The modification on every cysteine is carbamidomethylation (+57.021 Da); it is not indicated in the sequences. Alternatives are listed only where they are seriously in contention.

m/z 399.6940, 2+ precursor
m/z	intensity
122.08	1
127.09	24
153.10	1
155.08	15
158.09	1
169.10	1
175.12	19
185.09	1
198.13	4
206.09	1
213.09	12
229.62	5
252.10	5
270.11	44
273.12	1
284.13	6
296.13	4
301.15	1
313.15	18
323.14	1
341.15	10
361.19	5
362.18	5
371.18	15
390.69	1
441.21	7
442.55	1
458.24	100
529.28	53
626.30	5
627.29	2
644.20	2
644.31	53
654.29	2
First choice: GPDAPADR [0.99]
PTMs: none | Calculated monoisotopic mass: 797.3668 Da | Precursor mass error: +8.3 ppm | Explained intensity: 95% | Backbone bonds with an ion: 6 of 7 | Source protein: Synaptosomal-associated protein 29 (SNAP29, O95721) | Location: 34-41 | Neutral mass: 797.373 Da
Peaks accounted for:
mz,ion
175.12,y1 +R
361.19,y3 +AD
458.24,y4 +P
229.62,y4++
529.28,y5 +A
644.31,y6 +D
371.18,y7++ +P
155.08,b2 +GP
270.11,b3 +D
341.15,b4 +A
158.09,y1-NH3
273.12,y2-NH3
441.21,y4-NH3
626.30,y6-H2O
362.18,y7-H2O++
252.10,b3-H2O
323.14,b4-H2O
127.09,a2
313.15,a4
390.69,precursor-H2O++
169.10,int AP
185.09,int PD-CO
213.09,int PD
284.13,int PDA

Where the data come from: The specimen is from Homo sapiens. The spectra were recorded with HCD fragmentation.